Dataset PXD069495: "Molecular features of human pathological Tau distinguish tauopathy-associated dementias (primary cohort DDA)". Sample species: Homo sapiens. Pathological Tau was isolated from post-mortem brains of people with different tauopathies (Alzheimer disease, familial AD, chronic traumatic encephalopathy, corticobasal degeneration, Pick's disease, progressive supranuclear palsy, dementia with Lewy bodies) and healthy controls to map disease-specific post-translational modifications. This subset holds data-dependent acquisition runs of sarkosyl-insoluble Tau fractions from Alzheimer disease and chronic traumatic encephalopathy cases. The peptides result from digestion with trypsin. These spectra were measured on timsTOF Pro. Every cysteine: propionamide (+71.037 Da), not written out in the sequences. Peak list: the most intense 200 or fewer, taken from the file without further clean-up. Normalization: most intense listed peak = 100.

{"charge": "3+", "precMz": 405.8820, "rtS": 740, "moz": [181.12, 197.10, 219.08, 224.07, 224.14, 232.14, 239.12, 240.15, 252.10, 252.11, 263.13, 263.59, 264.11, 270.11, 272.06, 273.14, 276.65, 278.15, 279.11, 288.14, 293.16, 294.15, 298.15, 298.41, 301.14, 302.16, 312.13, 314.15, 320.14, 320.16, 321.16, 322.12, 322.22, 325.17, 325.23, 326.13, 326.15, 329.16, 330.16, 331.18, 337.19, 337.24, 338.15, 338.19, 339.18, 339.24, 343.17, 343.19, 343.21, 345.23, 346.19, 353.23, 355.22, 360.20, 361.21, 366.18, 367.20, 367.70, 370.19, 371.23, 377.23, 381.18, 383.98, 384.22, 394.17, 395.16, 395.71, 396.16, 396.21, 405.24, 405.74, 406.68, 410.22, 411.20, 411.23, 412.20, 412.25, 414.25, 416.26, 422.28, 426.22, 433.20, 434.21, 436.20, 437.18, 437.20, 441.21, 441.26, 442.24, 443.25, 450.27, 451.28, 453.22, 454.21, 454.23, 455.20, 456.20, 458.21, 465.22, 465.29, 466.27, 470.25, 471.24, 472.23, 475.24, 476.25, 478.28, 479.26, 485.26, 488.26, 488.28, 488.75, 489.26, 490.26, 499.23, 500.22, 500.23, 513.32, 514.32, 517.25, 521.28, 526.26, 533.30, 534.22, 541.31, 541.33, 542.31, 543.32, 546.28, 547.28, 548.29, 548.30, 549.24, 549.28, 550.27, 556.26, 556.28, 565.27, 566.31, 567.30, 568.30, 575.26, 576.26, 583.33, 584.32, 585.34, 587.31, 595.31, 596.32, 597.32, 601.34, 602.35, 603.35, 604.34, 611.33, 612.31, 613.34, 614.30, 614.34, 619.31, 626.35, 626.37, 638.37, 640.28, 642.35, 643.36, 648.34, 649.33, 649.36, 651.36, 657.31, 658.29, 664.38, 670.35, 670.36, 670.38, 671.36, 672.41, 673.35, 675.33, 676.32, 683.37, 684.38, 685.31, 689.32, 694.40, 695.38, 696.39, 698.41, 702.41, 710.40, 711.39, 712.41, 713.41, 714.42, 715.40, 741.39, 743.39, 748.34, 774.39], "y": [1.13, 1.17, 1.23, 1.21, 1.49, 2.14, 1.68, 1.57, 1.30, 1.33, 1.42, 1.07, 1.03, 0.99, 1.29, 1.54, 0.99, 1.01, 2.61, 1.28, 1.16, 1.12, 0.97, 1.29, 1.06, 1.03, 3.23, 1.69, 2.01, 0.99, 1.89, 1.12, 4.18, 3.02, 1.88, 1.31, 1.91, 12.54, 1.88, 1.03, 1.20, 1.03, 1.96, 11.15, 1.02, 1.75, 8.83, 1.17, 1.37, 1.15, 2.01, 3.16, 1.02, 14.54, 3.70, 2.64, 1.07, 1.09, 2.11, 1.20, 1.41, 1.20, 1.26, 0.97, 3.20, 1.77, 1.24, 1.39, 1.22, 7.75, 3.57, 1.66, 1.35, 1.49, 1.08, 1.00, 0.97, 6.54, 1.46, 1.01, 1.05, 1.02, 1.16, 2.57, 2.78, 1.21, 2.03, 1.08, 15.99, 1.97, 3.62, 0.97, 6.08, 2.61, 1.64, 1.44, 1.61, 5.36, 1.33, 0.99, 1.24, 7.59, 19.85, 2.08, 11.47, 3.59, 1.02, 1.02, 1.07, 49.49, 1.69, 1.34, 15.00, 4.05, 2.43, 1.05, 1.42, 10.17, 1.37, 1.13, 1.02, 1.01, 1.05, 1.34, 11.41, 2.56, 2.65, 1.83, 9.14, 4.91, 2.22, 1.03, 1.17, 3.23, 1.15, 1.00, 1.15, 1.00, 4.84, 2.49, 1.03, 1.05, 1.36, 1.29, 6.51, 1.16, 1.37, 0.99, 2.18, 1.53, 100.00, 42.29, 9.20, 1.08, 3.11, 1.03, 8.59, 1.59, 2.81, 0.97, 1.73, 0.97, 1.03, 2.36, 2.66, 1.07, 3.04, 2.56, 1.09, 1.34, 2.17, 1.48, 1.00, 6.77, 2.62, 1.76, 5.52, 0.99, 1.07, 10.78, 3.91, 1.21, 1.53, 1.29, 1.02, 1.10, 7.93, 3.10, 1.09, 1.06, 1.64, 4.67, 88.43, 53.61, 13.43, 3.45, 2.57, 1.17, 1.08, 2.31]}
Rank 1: GRDIVEAHYR
Match confidence: almost certain
PTMs: none
Chemical formula: C52H82N18O16
Calculated mass: 1214.6156 Da
Mass error: +7.0 ppm
Bond coverage: 6 of 9
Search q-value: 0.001
Source protein: Glutamine synthetase (GLUL, P15104)
Residues: 172-181
Protein's organism: Homo sapiens
Measured neutral mass: 1214.624 Da
Termini: one end was not made by the enzyme
Residues whose order the peaks leave open: G1-D3, Y9-R10
Fragment matches:
197.10: b2-NH3+
312.13: b3-NH3+
321.16: y2-NH3+
329.16: b3+
330.16: b3+ 13C
338.19: y2+
414.25: a4+
442.24: b4+
443.25: b4+ 13C
458.21: y3-NH3+
475.24: y3+
476.25: y3+ 13C
513.32: a5+
514.32: a5+ 13C
541.31: b5+
542.31: b5+ 13C
546.28: y4+
547.28: y4+ 13C
548.29: y4+ 13C2
657.31: y5-H2O+
658.29: y5-NH3+
670.35: b6+
675.33: y5+
676.32: y5+ 13C
741.39: b7+
774.39: y6+